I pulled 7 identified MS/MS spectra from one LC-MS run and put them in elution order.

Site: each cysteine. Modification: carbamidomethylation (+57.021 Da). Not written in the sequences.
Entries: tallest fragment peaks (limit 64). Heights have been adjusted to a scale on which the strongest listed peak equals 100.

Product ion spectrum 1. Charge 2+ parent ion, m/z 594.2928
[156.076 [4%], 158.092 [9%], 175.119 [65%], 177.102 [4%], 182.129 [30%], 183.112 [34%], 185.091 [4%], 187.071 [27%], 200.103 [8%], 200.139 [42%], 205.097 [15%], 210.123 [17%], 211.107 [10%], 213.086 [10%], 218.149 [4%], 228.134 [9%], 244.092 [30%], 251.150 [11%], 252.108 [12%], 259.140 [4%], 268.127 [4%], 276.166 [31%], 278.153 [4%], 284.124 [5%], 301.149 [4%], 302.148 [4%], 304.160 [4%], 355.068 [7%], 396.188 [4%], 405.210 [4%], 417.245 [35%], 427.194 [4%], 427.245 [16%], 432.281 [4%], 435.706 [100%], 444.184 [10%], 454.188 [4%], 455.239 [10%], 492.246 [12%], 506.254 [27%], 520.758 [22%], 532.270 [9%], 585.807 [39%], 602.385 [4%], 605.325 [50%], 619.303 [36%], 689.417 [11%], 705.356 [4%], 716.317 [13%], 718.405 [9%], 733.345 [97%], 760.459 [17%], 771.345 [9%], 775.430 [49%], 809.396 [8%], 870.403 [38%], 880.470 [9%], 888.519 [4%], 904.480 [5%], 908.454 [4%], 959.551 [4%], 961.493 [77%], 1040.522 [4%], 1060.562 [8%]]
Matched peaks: 158.09: y1-17, 175.12: y1, 177.10: a2, 205.10: b2, 251.15: internal-LH, 252.11: internal-HN, 301.15: y5-18(2+), 304.16: y2, 417.25: y3, 427.19: y7-17(2+), 427.25: a4, 435.71: y7(2+), 455.24: b4, 492.25: y8(2+), 520.76: y9(2+), 532.27: y4, 619.30: y5, 716.32: y6-17, 733.35: y6, 771.35: b7, 870.40: y7
Sequence: FGLHNSDIER
How sure: 99%
Formula: C51H78N16O17; Error: -1.7 ppm; Bonds covered: 9 of 9
Probably mixed in: QVGEGIVTETR, charge 2, m/z 594.81; its peaks: 228.13: b2, 276.17: y2, 405.21: y3, 506.25: y4, 605.33: y5, 718.41: y6, 775.43: y7, 961.49: y9, 1060.56: y10

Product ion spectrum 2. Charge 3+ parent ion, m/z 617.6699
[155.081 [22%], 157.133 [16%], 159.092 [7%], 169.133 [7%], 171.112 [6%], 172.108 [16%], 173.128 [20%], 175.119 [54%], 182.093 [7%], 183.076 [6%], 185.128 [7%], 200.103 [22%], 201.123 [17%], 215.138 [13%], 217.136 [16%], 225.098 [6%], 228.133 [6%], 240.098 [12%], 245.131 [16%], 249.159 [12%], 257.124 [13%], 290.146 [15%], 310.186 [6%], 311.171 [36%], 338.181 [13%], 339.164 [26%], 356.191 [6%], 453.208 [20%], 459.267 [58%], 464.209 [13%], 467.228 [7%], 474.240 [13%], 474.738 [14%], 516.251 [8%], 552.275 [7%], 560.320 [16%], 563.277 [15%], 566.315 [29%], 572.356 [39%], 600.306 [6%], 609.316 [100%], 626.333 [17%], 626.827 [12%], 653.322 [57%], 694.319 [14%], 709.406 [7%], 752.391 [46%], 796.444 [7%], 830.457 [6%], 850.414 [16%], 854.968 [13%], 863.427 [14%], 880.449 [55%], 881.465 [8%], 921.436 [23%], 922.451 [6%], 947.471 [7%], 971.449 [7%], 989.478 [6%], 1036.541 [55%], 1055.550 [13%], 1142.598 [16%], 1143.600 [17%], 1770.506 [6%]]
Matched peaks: 175.12: y1, 228.13: internal-LGG, 290.15: b3, 338.18: internal-SHL, 459.27: y5, 563.28: b11-17(2+), 572.36: y6, 709.41: y7, 796.44: y8, 854.97: y16(2+), 881.47: y17-18(2+), 1055.55: b10, 1142.60: b11, 1143.60: b11 13C
Sequence: AAFIRPSPSQSHLGGVAR
How sure: 90%
Formula: C81H131N27O23; Error: -1.8 ppm; Bonds covered: 7 of 17
Probably mixed in: QAGVQVTVYDR, charge 2, m/z 618.32; its peaks: 200.10: b2, 257.12: b3, 356.19: b4, 453.21: y3, 552.28: y4, 653.32: y5, 752.39: y6, 880.45: y7, 1036.54: y9

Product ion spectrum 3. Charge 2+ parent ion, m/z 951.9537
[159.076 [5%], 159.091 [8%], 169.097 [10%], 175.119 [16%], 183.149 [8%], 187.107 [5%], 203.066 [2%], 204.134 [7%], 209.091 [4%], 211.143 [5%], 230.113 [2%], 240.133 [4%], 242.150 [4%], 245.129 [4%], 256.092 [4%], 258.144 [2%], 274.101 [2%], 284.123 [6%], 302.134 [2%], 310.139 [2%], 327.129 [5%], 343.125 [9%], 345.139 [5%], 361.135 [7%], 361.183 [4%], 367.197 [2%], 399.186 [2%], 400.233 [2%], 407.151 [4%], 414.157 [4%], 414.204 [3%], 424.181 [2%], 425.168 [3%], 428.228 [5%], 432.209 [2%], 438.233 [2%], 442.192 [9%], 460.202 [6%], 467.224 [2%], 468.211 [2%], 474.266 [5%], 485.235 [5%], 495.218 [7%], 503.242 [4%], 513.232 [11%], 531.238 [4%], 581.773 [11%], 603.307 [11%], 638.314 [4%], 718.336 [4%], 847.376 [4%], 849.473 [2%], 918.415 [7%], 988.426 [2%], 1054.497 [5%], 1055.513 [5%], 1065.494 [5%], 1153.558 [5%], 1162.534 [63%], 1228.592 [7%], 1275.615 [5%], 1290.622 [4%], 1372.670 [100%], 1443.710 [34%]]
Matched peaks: 159.08: b2, 169.10: internal-AP, 175.12: y1, 183.15: internal-PI-28, 187.11: internal-SV, 203.07: internal-DS, 211.14: internal-PI, 240.13: internal-SVA-18, 245.13: internal-PF, 256.09: b3-18, 258.14: internal-SVA, 274.10: b3, 284.12: internal-DSV-18, 302.13: internal-DSV, 343.13: b4-18, 361.14: b4, 361.18: y3, 432.21: a5, 442.19: b5-18, 460.20: b5, 474.27: y4, 503.24: a6, 513.23: b6-18, 531.24: b6, 581.77: y10(2+), 603.31: y5, 638.31: y11(2+), 718.34: y6, 847.38: y7, 918.42: y8, 1162.53: y10, 1275.62: y11, 1372.67: y12, 1443.71: y13
Sequence: GTDSVAPIPFAEDEIADR
How sure: 99%
Formula: C82H127N21O31; Error: -4.1 ppm; Bonds covered: 14 of 17

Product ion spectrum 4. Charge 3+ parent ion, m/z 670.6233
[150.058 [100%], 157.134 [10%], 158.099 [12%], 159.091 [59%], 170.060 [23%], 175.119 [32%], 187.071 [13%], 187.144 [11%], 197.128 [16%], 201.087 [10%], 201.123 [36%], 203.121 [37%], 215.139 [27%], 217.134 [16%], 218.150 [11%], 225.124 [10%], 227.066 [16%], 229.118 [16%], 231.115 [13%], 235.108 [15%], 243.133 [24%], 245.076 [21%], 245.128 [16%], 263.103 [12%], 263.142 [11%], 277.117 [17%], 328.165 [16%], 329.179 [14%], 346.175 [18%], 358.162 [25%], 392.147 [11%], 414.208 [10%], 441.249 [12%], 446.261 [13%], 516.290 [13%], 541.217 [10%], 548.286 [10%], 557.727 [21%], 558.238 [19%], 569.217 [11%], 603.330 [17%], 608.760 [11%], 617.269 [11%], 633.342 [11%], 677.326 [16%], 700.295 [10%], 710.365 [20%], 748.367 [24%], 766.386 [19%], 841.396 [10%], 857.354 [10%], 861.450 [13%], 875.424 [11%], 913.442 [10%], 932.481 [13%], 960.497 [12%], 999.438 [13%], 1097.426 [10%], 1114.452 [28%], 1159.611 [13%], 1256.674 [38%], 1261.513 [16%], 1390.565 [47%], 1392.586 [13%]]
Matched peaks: 150.06: y1, 263.14: y2, 358.16: internal-IED, 392.15: internal-DFE, 557.73: b11(2+), 700.30: b7, 999.44: b10, 1097.43: b11-17, 1114.45: b11, 1261.51: b12, 1390.57: b13
Sequence: AGESFAHNGQDFEIEDIM
How sure: 90%
Formula: C86H124N22O32S; Error: +0.4 ppm; Bonds covered: 7 of 17
Probably mixed in: WCDVGHPGGIALAEEMLR, charge 3, m/z 670.99; its peaks: 175.12: y1, 548.29: y4, 677.33: y5, 748.37: y6, 861.45: y7, 932.48: y8, 1159.61: y11

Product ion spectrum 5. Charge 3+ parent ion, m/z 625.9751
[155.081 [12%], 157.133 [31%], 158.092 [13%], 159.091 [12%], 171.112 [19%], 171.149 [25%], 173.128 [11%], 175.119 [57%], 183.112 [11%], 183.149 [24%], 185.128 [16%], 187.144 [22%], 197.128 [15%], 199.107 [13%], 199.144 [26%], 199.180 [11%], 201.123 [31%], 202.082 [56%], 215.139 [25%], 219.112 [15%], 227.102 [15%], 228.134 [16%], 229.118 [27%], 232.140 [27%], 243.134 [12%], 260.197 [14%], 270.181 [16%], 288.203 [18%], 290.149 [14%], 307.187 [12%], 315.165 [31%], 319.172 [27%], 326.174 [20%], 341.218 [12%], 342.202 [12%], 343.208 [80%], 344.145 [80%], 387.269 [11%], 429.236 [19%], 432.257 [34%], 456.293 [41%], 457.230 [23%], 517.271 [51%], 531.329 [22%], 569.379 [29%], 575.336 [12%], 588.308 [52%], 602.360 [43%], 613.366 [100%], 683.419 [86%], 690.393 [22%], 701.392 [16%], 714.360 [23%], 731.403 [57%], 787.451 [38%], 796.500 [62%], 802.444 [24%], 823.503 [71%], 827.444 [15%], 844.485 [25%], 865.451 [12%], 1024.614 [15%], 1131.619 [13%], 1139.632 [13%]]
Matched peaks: 158.09: y1-17, 175.12: y1, 232.14: y2, 319.17: y3, 432.26: y4, 531.33: y5, 602.36: y6, 731.40: y7, 844.49: y8
Sequence: MDDDVLSGAQIEAVISGR
How sure: 90%
Formula: C77H130N22O30S; Error: -0.5 ppm; Bonds covered: 8 of 17
Probably mixed in: SNIVGYIGSYPIPEVIR, charge 3, m/z 626.34; its peaks: 202.08: b2, 288.20: y2, 315.17: b3, 387.27: y3, 613.37: y5, 823.50: y7

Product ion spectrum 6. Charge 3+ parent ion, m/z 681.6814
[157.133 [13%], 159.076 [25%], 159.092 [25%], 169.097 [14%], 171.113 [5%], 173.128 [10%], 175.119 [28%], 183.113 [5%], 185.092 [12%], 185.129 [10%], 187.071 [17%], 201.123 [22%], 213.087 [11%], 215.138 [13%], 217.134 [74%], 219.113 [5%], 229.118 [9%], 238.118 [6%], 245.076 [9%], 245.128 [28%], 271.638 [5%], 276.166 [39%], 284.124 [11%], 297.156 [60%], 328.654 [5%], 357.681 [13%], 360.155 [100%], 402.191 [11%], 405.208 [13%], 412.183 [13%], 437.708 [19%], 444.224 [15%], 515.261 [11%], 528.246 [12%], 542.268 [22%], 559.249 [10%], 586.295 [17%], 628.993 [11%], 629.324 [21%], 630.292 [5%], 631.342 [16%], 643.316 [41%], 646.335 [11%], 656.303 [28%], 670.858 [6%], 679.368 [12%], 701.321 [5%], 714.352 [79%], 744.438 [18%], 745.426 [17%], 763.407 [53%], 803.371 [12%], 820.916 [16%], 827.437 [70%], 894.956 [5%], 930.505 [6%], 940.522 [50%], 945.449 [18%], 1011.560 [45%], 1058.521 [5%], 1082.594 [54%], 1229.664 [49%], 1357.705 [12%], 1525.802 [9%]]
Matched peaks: 157.13: internal-AL-28, 159.08: b2, 169.10: internal-PA, 175.12: y1, 185.09: internal-SP, 185.13: internal-AL, 213.09: internal-DP, 217.13: internal-PF-28, 219.11: internal-FA, 238.12: b3-18, 245.13: internal-PF, 271.64: y4(2+), 276.17: y2, 284.12: internal-DPA, 297.16: internal-PAQ, 357.68: y6(2+), 360.16: internal-PFD, 405.21: y3, 412.18: internal-DPAQ, 444.22: internal-PAQF, 515.26: internal-PAQFA, 528.25: internal-PFDPA, 542.27: y4, 586.30: internal-PAQFAA, 628.99: y17(3+), 629.32: y17(3+) 13C, 643.32: y5, 656.30: internal-PFDPAQ, 670.86: y12-17(2+), 679.37: y12(2+), 714.35: y6, 763.41: y14(2+), 820.92: y15(2+), 827.44: y7, 940.52: y8, 1011.56: y9, 1082.59: y10, 1229.66: y11, 1525.80: y14
Sequence: ASPFDPAQFAALLATHETR
How sure: 99%
Formula: C92H139N25O28; Error: +0.1 ppm; Bonds covered: 15 of 18

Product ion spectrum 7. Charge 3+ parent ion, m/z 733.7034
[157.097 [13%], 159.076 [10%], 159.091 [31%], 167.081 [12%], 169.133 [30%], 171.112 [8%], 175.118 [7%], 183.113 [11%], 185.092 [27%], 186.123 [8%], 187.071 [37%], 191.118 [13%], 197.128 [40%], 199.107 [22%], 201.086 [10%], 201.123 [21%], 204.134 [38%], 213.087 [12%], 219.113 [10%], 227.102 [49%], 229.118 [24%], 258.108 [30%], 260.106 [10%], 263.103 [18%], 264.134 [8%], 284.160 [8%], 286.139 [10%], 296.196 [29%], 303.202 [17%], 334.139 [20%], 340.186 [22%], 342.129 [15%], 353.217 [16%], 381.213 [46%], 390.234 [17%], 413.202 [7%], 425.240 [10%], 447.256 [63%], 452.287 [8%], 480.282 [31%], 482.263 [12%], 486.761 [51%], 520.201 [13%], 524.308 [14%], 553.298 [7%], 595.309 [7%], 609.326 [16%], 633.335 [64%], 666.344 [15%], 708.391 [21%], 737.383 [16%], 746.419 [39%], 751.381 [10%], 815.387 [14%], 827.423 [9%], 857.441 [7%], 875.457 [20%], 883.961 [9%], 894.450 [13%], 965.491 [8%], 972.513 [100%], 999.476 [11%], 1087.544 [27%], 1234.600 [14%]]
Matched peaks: 157.10: internal-VG, 159.08: internal-GE-28, 159.09: W immonium, 167.08: internal-PS-18, 169.13: internal-PV-28, 185.09: internal-PS, 186.12: y2-18, 187.07: internal-GE, 191.12: internal-AF-28, 197.13: internal-PV, 199.11: internal-PE-28, 201.09: internal-EA, 201.12: a2, 204.13: y2, 213.09: internal-DP, 219.11: internal-AF, 227.10: internal-PE, 229.12: b2, 258.11: internal-GEA, 263.10: internal-FD, 284.16: internal-SPV, 286.14: internal-VGE, 296.20: internal-PVV, 303.20: y3, 334.14: internal-AFD, 340.19: internal-PEL, 342.13: internal-DPE, 353.22: internal-PVVG, 381.21: internal-PSPV, 390.23: y4, 413.20: b4, 447.26: y5, 480.28: internal-PSPVV, 482.26: internal-PVVGE, 486.76: y9(2+), 553.30: internal-PVVGEA, 609.33: b6, 633.34: y6, 708.39: b7, 746.42: y7, 875.46: y8, 894.45: b9, 965.49: b10, 972.51: y9, 1087.54: y10, 1234.60: y11
Sequence: LDPSPVVGEAFDPELWGSVGK
How sure: 99%
Formula: C101H151N23O32; Error: -0.5 ppm; Bonds covered: 15 of 20

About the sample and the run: Species in the dataset: Alteromonas macleodii and Ruegeria pomeroyi DSS-3. Experimental condition: strain: DSS-3; material: cells; medium: acetate. Digestion was done with trypsin. Recorded on Orbitrap Fusion.